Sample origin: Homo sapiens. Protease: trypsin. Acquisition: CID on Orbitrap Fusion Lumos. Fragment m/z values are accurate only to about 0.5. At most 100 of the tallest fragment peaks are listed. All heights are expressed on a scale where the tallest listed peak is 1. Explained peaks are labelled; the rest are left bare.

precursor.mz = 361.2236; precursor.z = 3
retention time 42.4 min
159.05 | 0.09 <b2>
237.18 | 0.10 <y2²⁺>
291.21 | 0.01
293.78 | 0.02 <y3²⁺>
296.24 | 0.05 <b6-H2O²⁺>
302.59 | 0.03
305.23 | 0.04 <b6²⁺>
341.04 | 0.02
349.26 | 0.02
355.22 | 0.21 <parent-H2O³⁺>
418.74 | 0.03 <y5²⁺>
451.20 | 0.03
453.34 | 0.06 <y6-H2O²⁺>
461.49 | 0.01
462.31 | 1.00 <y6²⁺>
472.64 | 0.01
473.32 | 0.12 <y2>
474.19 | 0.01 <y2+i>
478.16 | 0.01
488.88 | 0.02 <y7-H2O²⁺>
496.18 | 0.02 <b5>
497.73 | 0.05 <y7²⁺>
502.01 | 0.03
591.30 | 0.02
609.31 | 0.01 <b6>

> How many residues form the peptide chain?
8 residues in total.

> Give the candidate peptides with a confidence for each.
SASLHLPK(tmt)
Certainty: 0.99
Alternative assignments: none